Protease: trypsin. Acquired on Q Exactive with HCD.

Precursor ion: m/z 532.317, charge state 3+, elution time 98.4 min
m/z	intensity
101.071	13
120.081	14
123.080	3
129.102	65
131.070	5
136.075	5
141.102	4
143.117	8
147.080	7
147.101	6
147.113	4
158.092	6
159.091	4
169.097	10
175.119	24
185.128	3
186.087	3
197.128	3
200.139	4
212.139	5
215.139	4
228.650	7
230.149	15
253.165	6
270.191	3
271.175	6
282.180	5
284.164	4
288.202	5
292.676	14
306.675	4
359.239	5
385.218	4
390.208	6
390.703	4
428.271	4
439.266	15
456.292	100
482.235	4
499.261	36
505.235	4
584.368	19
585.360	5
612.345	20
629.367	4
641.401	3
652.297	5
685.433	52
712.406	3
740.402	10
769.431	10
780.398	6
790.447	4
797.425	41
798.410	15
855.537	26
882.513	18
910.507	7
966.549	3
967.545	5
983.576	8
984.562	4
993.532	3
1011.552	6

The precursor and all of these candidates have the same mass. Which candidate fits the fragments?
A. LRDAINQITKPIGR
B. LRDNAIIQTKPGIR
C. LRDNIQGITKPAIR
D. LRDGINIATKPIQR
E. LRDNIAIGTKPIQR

LRDNIQGITKPAIR, option C. b and y ion matches: 3 for A, 5 for B, 17 for C, 4 for D and 7 for E.

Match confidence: confident, 99%
Annotated peaks: imm(Q) at 101.07, internal PA-28 at 141.10, y1-17 at 158.09, internal PA at 169.10, y1 at 175.12, internal AI at 185.13, internal QG at 186.09, internal IT-18 at 197.13, internal TK-18 at 212.14, internal IT at 215.14, y4^2 at 228.65, internal TK at 230.15, b2-17 at 253.17, b2 at 270.19, y2-17 at 271.18, internal PAI at 282.18, y2 at 288.20, b5^2 at 306.68, y3 at 359.24, b3 at 385.22, b7-18^2 at 390.21, b7-17^2 at 390.70, y8^2 at 428.27, y4-17 at 439.27, y4 at 456.29, b4-17 at 482.24, b4 at 499.26, b5 at 612.35, y6 at 685.43, a6 at 712.41, b6 at 740.40, a7 at 769.43, b7-17 at 780.40, b7 at 797.43, y8 at 855.54, a8 at 882.51, b8 at 910.51, b9 at 1011.55